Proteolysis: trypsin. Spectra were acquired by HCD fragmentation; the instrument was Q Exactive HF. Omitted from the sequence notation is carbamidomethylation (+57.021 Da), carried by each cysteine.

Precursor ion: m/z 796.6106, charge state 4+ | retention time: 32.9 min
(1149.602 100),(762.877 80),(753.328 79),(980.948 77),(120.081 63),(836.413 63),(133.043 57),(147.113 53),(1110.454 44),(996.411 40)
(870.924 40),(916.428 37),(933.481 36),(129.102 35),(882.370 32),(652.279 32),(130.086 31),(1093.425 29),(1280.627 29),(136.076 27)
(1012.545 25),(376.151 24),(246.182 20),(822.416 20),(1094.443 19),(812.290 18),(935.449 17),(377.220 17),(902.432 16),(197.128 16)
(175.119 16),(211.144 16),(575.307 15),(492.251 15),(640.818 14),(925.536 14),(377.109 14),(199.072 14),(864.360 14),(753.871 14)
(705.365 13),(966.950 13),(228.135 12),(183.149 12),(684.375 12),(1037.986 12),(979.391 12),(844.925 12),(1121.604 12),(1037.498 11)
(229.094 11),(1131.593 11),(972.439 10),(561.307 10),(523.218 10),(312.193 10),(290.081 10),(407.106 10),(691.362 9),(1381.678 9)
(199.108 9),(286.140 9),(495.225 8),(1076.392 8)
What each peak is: 147.11: y1 +K | 246.18: y2 +V | 377.22: y3 +M | 492.25: y4 +D | 652.28: y5 +C | 753.33: y6 +T | 882.37: y7 +E | 996.41: y8 +N | 1110.45: y9 +N | 684.38: b6 | 1012.55: b9 +IQS | 1149.60: b10 +H | 575.31: b10²⁺ | 705.37: b12²⁺ +PY | 762.88: b13²⁺ +D | 836.41: b14²⁺ +F | 916.43: b15²⁺ +C | 980.95: b16²⁺ +E | 1037.50: b17²⁺ +L | 129.10: y1-H2O | 130.09: y1-NH3 | 864.36: y7-H2O | 979.39: y8-NH3 | 1093.43: y9-NH3 | 1131.59: b10-H2O | 753.87: b13-H2O²⁺ | 972.44: b16-NH3²⁺ | 1121.60: a10 | 228.14: internal LN | 229.09: internal NN | 290.08: internal CE | 376.15: internal PYD | 407.11: internal CDM | 523.22: internal PYDF | 812.29: internal PYDFCE | 120.08: Imm-F | 133.04: Imm-C(cam) | 136.08: Imm-Y
Candidate: EGLRVEIQSHPYDFCELNNETCDMVK
Estimated confidence: almost certain
Theoretical neutral mass: 3182.4107 Da
Share of listed intensity explained: 75%
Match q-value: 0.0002
Precursor neutral mass: 3182.413 Da
Order taken from the database: E1-E6, I7-S9, P11-Y12